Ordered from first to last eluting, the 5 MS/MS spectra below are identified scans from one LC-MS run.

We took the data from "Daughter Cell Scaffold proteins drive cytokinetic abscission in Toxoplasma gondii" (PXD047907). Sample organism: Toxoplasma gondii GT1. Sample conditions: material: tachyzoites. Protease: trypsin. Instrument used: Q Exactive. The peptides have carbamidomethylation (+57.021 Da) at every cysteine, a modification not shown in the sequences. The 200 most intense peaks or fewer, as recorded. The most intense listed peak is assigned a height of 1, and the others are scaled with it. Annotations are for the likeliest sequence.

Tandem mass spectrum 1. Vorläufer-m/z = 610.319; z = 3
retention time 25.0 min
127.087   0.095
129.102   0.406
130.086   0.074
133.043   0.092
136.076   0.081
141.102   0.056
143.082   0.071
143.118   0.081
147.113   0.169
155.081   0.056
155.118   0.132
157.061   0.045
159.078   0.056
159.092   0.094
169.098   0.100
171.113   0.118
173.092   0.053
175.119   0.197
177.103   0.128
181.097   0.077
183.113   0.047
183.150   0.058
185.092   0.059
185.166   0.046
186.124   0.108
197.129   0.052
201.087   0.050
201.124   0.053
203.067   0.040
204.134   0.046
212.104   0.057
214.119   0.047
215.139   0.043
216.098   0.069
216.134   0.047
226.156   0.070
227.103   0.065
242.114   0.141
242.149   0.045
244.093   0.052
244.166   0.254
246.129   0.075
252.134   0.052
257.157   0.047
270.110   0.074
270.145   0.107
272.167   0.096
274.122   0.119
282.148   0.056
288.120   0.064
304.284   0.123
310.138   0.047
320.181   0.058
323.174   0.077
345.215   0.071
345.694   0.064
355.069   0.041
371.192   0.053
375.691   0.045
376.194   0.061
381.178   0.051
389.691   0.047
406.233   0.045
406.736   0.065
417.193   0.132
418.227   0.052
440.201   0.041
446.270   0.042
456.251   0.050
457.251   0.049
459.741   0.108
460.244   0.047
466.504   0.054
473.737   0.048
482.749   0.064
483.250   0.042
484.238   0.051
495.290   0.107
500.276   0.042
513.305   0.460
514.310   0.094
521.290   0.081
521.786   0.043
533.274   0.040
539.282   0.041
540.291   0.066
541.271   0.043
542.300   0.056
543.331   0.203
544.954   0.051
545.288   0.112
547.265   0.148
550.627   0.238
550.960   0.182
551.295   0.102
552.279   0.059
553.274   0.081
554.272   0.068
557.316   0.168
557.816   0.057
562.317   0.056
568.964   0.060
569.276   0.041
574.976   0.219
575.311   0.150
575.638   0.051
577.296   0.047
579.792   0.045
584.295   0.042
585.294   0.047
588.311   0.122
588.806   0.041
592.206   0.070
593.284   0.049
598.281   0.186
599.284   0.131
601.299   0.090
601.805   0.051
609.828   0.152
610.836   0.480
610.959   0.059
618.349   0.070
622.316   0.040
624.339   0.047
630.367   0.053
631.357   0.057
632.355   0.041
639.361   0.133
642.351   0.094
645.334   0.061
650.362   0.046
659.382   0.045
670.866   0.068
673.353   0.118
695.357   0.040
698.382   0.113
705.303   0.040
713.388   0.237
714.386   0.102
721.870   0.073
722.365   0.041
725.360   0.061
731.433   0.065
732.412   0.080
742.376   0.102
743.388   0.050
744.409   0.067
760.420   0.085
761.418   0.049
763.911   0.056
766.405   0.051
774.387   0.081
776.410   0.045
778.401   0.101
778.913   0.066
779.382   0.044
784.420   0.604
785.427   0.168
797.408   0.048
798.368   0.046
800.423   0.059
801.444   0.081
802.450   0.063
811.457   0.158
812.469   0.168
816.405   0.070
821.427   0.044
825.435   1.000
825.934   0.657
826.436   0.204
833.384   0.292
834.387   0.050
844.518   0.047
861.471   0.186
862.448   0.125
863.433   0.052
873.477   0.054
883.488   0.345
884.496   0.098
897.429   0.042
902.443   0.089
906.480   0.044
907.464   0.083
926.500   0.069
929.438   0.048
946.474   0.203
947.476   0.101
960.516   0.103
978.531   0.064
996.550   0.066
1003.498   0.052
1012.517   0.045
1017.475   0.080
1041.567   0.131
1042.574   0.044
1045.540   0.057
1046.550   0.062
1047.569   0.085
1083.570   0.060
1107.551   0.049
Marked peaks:
129.102 → y1-H2O
130.086 → y1-NH3
133.043 → immonium C(cam)
147.113 → y1
226.156 → y2-H2O
242.149 → int(VAA)
244.166 → y2
252.134 → int(PAT-H2O)
257.157 → y5^2
270.145 → int(PAT)
345.215 → y3
371.192 → int(VAAE)
417.193 → b7^2
473.737 → b8^2
495.290 → y5-H2O
513.305 → y5
514.310 → y5+i
545.288 → b5
585.294 → b11-H2O^2
624.339 → y6-H2O
642.351 → y6
673.353 → b6
713.388 → y7
714.386 → y7+i
766.405 → y8-H2O
784.420 → y8
785.427 → y8+i
833.384 → b7
834.387 → b7+i
883.488 → y9
884.496 → y9+i
929.438 → b8-NH3
946.474 → b8
947.476 → b8+i
1045.540 → b9
1046.550 → b9+i
Assignment: LKSDTQCIVAAEPATPK [confident, 99%]
Chemical formula: C78H133N21O27S
Source protein: Transmembrane protein (TGGT1_204340, A0A125YZ08)

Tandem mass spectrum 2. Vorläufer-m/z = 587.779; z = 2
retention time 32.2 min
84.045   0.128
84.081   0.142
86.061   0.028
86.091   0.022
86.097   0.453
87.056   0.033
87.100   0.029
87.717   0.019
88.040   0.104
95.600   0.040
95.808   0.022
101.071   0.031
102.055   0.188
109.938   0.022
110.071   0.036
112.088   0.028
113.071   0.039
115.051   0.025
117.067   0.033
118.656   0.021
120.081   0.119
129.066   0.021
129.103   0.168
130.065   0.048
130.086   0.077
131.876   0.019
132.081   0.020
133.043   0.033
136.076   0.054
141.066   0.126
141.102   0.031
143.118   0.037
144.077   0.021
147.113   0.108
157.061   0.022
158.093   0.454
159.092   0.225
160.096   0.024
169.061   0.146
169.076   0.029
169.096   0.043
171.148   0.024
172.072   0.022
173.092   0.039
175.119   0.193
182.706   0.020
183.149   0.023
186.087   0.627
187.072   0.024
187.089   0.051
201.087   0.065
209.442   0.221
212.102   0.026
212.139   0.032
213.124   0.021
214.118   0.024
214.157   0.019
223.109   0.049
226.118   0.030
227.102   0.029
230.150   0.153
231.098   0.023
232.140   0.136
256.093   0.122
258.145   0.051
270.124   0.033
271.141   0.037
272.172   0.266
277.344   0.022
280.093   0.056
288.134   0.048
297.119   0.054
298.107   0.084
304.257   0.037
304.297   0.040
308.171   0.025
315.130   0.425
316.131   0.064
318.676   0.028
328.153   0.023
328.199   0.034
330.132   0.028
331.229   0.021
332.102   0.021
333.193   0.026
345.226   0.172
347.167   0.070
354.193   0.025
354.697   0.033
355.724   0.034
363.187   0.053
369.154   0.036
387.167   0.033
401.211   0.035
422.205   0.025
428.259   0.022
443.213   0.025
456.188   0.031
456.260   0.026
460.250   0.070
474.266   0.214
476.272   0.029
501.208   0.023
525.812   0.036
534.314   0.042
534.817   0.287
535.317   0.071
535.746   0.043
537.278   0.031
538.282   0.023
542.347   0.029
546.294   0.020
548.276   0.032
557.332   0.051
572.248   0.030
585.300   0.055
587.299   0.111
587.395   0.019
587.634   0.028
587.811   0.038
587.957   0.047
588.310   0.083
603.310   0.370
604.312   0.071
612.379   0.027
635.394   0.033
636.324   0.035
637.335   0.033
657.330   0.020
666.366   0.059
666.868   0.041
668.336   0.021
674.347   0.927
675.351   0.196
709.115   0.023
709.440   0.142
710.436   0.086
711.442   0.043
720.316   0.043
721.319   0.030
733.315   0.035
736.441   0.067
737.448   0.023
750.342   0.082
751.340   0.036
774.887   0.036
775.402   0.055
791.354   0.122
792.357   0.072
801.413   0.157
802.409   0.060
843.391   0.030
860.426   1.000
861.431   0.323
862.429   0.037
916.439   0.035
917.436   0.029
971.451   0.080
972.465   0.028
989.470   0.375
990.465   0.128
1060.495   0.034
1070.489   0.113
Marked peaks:
84.045 → immonium E-H2O
86.097 → immonium L/I
87.056 → a1
87.100 → immonium L/I+i
102.055 → immonium E
112.088 → immonium R-NH3
158.093 → a2
159.092 → immonium W
160.096 → immonium W+i
169.061 → b2-NH3
173.092 → int(AE-CO)
175.119 → y1
186.087 → b2
187.089 → b2+i
201.087 → int(AE)
232.140 → y2
288.134 → int(EW-CO)
297.119 → b3-H2O
298.107 → b3-NH3
315.130 → b3
316.131 → int(EW)
328.199 → y3-NH3
330.132 → int(AEE)
345.226 → y3
369.154 → int(AEW-H2O)
387.167 → int(AEW)
422.205 → y7-NH3^2
443.213 → int(AEEI)
456.260 → y4-H2O
474.266 → y4
501.208 → b4
572.248 → b5
585.300 → y5-H2O
603.310 → y5
604.312 → y5+i
674.347 → y6
675.351 → y6+i
860.426 → y7
861.431 → y7+i
862.429 → y7+2i
971.451 → y8-H2O
989.470 → y8
990.465 → y8+i
Assignment: NAEWAEEIGR [confident, 99%]
Chemical formula: C50H75N15O18
Source protein: Ser/Thr phosphatase family protein (TGGT1_222840, S7UL09)

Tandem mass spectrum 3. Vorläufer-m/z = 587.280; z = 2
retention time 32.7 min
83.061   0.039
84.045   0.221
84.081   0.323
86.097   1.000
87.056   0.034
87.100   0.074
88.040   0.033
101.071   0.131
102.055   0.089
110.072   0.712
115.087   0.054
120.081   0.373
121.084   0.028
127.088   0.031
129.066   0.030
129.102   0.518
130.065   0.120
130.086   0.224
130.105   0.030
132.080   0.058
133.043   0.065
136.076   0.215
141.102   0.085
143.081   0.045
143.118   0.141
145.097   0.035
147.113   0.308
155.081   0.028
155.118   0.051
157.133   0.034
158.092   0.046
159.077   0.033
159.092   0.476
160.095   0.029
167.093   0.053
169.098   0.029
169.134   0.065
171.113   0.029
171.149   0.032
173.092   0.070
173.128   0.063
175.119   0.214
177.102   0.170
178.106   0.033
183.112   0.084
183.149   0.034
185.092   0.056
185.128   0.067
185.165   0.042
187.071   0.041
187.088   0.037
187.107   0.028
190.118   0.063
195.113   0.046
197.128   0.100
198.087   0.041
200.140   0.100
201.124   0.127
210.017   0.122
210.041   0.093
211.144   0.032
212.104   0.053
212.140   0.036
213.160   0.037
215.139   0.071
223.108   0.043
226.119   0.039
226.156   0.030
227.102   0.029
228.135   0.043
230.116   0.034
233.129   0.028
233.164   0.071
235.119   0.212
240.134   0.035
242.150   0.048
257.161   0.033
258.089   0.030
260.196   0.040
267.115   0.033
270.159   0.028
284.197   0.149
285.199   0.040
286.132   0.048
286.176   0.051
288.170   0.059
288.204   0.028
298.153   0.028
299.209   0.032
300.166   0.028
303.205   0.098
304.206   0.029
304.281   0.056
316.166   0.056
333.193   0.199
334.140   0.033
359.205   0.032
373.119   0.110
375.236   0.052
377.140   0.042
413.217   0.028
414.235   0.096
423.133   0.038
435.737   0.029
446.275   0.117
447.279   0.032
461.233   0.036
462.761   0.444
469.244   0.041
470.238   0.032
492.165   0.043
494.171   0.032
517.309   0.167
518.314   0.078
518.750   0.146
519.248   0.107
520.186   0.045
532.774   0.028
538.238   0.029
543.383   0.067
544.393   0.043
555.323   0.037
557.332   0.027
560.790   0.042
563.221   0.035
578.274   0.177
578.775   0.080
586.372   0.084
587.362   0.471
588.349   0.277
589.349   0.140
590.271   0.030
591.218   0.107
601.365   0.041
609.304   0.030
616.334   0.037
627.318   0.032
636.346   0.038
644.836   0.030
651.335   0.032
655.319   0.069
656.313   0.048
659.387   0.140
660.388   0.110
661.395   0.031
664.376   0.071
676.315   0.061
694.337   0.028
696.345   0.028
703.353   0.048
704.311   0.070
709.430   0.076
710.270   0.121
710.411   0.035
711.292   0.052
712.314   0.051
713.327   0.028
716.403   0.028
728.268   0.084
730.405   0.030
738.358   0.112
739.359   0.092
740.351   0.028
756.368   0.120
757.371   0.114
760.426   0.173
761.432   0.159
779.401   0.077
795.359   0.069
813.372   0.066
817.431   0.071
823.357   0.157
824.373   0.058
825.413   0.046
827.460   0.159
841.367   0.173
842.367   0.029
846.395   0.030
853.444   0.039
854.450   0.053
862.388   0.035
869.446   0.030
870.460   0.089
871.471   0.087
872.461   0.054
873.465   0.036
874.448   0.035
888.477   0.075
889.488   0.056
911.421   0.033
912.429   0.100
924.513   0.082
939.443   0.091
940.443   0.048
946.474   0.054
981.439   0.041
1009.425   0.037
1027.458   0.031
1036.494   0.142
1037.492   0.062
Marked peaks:
84.081 → immonium K-NH3
86.097 → immonium L/I
87.100 → immonium L/I+i
88.040 → immonium D
110.072 → immonium H
120.081 → immonium F
121.084 → immonium F+i
129.102 → y1-H2O
130.086 → y1-NH3
130.105 → y1-H2O+i
133.043 → immonium C(cam)
147.113 → y1
157.133 → int(AL-CO)
159.092 → immonium W
160.095 → immonium W+i
185.128 → int(AL)
235.119 → b2
258.089 → int(PC)
316.166 → y2-NH3
333.193 → y2
334.140 → int(DFA)
373.119 → int(PCD)
377.140 → b3-H2O
423.133 → int(CDF)
446.275 → y3
447.279 → y3+i
492.165 → b4-H2O
494.171 → int(CDFA)
517.309 → y4
518.314 → y4+i
518.750 → y8^2
519.248 → y8^2+i
520.186 → int(PCDF)
578.274 → prec-H2O^2
578.775 → prec-H2O^2+i
664.376 → y5
704.311 → int(PCDFAL)
710.270 → b6-H2O
779.401 → y6
813.372 → a7
823.357 → b7-H2O
841.367 → b7
842.367 → b7+i
939.443 → y7
940.443 → y7+i
1009.425 → b8-H2O
1027.458 → b8
1036.494 → y8
1037.492 → y8+i
Assignment: HPCDFALWK [confident, 99%]
Chemical formula: C55H76N14O13S
Source protein: cysteine--tRNA ligase (TGGT1_299810, S7UGP2)

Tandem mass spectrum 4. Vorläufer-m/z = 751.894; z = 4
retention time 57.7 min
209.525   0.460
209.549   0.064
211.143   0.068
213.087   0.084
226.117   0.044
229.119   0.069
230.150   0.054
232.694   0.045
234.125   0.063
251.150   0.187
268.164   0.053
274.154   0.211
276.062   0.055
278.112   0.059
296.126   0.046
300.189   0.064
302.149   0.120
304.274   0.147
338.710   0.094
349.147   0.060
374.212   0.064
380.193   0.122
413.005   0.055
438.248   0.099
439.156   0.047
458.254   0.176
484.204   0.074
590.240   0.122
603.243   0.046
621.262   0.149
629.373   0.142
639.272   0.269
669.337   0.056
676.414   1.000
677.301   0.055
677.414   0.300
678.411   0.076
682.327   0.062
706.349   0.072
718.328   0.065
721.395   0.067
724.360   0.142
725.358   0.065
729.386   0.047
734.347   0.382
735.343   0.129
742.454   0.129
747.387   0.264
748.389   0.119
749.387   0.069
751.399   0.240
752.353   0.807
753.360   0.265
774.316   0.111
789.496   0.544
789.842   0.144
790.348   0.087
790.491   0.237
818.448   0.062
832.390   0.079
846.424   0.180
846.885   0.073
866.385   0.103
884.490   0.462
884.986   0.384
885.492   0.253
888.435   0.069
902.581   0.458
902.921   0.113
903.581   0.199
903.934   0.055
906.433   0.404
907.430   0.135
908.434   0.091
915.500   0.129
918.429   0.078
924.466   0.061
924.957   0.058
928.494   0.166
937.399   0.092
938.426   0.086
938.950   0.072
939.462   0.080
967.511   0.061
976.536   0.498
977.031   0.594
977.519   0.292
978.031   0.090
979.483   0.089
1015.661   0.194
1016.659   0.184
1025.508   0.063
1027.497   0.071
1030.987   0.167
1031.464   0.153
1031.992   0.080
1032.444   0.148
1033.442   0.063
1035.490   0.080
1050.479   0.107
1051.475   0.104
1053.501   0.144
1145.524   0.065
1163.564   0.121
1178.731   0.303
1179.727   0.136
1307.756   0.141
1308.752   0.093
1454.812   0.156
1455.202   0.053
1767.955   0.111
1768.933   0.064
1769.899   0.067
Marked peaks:
211.143 → int(LP)
213.087 → int(PD)
251.150 → b2
268.164 → int(LPG)
302.149 → int(PGF)
338.710 → y5^2
380.193 → b3
439.156 → int(HEGD)
621.262 → b6-H2O
639.272 → b6
676.414 → y5
677.414 → y5+i
678.411 → y5+2i
734.347 → b7-H2O
747.387 → prec-H2O^4
789.496 → y6
818.448 → y21^3
884.490 → y14^2
884.986 → y14^2+i
885.492 → y14^2+2i
902.581 → y7
903.581 → y7+i
906.433 → b9
907.430 → b9+i
908.434 → b9+2i
967.511 → y16-H2O^2
976.536 → y16^2
977.031 → y16^2+i
1015.661 → y8
1016.659 → y8+i
1025.508 → a10
1035.490 → b10-H2O
1053.501 → b10
1178.731 → y9
1179.727 → y9+i
1307.756 → y10
1308.752 → y10+i
1767.955 → y14
Assignment: LHEGDSLPGFPSPDTFEYLILPYLKR [confident, 99%]
Chemical formula: C142H210N32O40
Source protein: Dynamin-related protein DRPB (TGGT1_321620, A0A125YT61)

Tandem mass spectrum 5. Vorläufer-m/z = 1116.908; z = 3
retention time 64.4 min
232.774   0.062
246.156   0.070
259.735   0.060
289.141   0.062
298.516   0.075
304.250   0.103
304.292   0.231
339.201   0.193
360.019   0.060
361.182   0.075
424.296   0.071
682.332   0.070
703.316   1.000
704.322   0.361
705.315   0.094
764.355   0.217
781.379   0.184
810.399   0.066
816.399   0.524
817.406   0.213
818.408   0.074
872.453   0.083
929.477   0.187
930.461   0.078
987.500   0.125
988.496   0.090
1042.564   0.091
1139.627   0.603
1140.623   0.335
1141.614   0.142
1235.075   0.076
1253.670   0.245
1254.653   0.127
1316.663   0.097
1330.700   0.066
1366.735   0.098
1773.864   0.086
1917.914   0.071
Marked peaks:
246.156 → y2
339.201 → int(PLQ)
361.182 → b3
703.316 → y6
704.322 → y6+i
764.355 → b7-NH3
781.379 → b7
816.399 → y7
817.406 → y7+i
818.408 → y7+2i
929.477 → y8
1042.564 → y9
1139.627 → y10
1140.623 → y10+i
1253.670 → y11
1366.735 → y12
Assignment: VFNYSGLPLQICFLDSQLNPLLLPCAEAR [probable, 90%]
Chemical formula: C152H238N38O43S2
Source protein: Chorein N-terminal domain-containing protein (TGGT1_291180, S7VY12)